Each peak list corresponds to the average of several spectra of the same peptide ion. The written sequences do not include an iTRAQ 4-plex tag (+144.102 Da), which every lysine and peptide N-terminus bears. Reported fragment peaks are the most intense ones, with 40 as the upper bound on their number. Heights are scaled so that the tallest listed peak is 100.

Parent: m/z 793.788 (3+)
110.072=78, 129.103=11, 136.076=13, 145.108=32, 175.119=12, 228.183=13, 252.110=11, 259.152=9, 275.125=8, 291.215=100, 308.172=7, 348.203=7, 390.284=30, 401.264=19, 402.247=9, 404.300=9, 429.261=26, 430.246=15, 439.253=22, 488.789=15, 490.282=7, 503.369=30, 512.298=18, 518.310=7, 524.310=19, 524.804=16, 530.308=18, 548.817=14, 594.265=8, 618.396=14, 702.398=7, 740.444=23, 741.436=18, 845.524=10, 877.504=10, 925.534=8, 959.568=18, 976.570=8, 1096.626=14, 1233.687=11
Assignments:
110.072: Imm-H
145.108: cleaved tag
252.110: int. HN
259.152: b1
275.125: int. HH
291.215: y1
308.172: int. HVA
348.203: int. PLH
390.284: y2
401.264: a3
429.261: b3
430.246: b7-H2O^2
439.253: b7^2
488.789: b8^2
503.369: y3
512.298: b4-H2O
518.310: int. PLHVA
524.310: b9^2
524.804: b9^2 isotope
530.308: b4
548.817: y8^2
618.396: y4
702.398: y11^2
740.444: b6
741.436: b6 isotope
845.524: y6
877.504: b7
925.534: y15^2
959.568: y7
976.570: b8
1096.626: y8
1233.687: y9
Shortlist: {"NGLTPLHVAVHHNNLDIVK": "99%"}
Modifications: only the fixed ones
Theoretical neutral mass: 2378.3426 Da
Matched intensity: 89%
Bonds covered: 15 of 18
Order taken from the database: G2-L3, P5-L6, N14-L15

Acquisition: The biological material was derived from Plasmodium falciparum. Fragmentation technique: HCD.